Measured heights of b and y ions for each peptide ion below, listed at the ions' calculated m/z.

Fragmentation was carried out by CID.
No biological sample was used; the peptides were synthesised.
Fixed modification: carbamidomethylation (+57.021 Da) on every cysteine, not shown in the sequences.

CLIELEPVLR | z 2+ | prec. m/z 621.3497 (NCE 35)
175.119 (0.006) <y1>
274.122 (0.377) <b2>
288.203 (0.024) <y2>
307.187 (0.002) <y5++>
387.206 (0.503) <b3>
387.271 (0.503) <y3>
428.250 (0.002) <y7++>
484.324 (0.656) <y4>
516.249 (0.333) <b4>
541.334 (0.004) <y9++>
613.367 (0.612) <y5>
629.333 (0.049) <b5>
726.451 (0.496) <y6>
758.375 (0.300) <b6>
855.428 (1.000) <b7>
855.493 (1.000) <y7>
954.496 (0.023) <b8>
968.578 (0.850) <y8>
1067.581 (0.050) <b9>
1081.662 (0.010) <y9>

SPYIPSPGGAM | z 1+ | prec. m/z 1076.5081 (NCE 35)
335.138 (0.003) <y4>
348.155 (0.021) <b3>
432.191 (0.439) <y5>
461.239 (0.049) <b4>
519.223 (0.029) <y6>
558.292 (0.014) <b5>
616.276 (1.000) <y7>
645.324 (0.081) <b6>
729.360 (0.170) <y8>
742.377 (0.004) <b7>
799.398 (0.011) <b8>
856.420 (0.021) <b9>
892.423 (0.044) <y9>
927.457 (0.153) <b10>
989.476 (0.014) <y10>

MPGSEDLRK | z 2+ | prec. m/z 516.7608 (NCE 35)
147.113 (0.002) <y1>
229.101 (0.023) <b2>
266.166 (0.001) <y4++>
286.122 (0.023) <b3>
303.214 (0.021) <y2>
330.687 (0.004) <y5++>
373.154 (0.020) <b4>
374.203 (0.012) <y6++>
402.714 (0.238) <y7++>
416.298 (0.291) <y3>
443.708 (0.079) <b8++>
451.241 (1.000) <y8++>
502.197 (0.025) <b5>
531.325 (0.045) <y4>
617.224 (0.222) <b6>
660.367 (0.053) <y5>
730.308 (0.005) <b7>
747.400 (0.043) <y6>
804.421 (0.201) <y7>
886.409 (0.041) <b8>
901.474 (0.183) <y8>

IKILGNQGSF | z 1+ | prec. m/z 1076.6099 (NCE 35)
310.140 (0.001) <y3>
355.270 (0.071) <b3>
438.198 (0.100) <y4>
468.354 (0.064) <b4>
525.376 (0.121) <b5>
552.241 (0.119) <y5>
609.263 (0.324) <y6>
639.419 (0.275) <b6>
722.347 (0.938) <y7>
767.477 (0.795) <b7>
824.499 (0.366) <b8>
835.431 (0.691) <y8>
911.531 (1.000) <b9>
963.526 (0.198) <y9>

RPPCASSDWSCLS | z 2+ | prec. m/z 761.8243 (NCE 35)
219.134 (0.002) <y2>
254.161 (0.009) <b2>
335.160 (0.001) <b6++>
351.214 (0.001) <b3>
378.677 (0.001) <b7++>
379.165 (0.016) <y3>
466.197 (0.018) <y4>
511.245 (0.010) <b4>
529.230 (0.012) <b9++>
572.746 (0.019) <b10++>
582.282 (0.016) <b5>
652.761 (0.153) <b11++>
669.314 (0.019) <b6>
709.303 (1.000) <b12++>
756.346 (0.002) <b7>
767.303 (0.001) <y6>
854.335 (0.008) <y7>
871.373 (0.048) <b8>
941.367 (0.008) <y8>
1012.404 (0.011) <y9>
1057.452 (0.090) <b9>
1144.484 (0.057) <b10>
1269.487 (0.021) <y11>
1304.515 (0.048) <b11>
1417.599 (0.001) <b12>

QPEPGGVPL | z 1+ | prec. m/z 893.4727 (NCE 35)
328.223 (0.013) <y3>
355.161 (0.008) <b3>
385.245 (0.001) <y4>
442.266 (0.002) <y5>
452.214 (0.002) <b4>
509.235 (0.005) <b5>
539.319 (0.380) <y6>
566.257 (0.023) <b6>
665.325 (1.000) <b7>
668.361 (0.093) <y7>
762.378 (0.066) <b8>
765.414 (0.019) <y8>

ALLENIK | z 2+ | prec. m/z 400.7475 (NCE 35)
147.113 (0.010) <y1>
185.128 (0.377) <b2>
260.197 (0.008) <y2>
298.213 (0.056) <b3>
308.687 (0.049) <y5++>
365.229 (0.026) <y6++>
374.240 (0.024) <y3>
427.255 (0.036) <b4>
503.282 (0.145) <y4>
541.298 (0.008) <b5>
616.366 (1.000) <y5>
654.382 (0.015) <b6>
729.451 (0.007) <y6>